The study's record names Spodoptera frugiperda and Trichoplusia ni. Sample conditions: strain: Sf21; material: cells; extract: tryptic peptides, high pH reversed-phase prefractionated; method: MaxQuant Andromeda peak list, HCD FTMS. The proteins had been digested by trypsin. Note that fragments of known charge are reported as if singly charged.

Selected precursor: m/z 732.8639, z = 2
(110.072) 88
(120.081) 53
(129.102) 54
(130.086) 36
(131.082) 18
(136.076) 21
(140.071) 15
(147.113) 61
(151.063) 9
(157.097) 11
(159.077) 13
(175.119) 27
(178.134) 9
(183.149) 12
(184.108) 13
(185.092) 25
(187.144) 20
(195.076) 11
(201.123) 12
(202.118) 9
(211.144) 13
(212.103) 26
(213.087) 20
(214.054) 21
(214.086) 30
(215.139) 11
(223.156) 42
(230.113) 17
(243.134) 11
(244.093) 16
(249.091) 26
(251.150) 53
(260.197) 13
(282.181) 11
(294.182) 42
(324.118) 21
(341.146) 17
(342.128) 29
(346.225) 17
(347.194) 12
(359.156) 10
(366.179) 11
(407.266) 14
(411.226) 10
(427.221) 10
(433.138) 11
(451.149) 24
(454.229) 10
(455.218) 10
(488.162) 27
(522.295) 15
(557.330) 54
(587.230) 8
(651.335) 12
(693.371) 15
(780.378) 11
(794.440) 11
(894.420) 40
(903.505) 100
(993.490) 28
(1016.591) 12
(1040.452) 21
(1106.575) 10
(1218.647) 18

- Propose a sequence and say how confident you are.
  QTELVNEEDIFK
Confidence in the match: near certain
Competing matches: nothing close

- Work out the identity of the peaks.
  {"120.081": "immonium F", "129.102": "y1-H2O", "130.086": "y1-NH3", "147.113": "y1", "202.118": "a2", "212.103": "b2-H2O", "213.087": "b2-NH3", "230.113": "b2", "294.182": "y2", "341.146": "b3-H2O", "342.128": "b3-NH3", "359.156": "b3", "407.266": "y3", "454.229": "b4-H2O", "455.218": "b4-NH3", "488.162": "int(NEED)", "522.295": "y4", "651.335": "y5", "780.378": "y6", "894.420": "y7", "993.490": "y8", "1040.452": "b9-H2O", "1106.575": "y9"}

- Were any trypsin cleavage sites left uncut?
  Missed sites: 0.

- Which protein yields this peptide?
  SFRICE_007118 (SFRICE_007118, A0A2H1VBT3, Spodoptera frugiperda), residues 969 to 980; the same sequence is also encoded elsewhere (other genes: 1).

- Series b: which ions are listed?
  b2 and b3.

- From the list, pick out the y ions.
  y1, y2, y3, y4, y5, y6, y7, y8 and y9.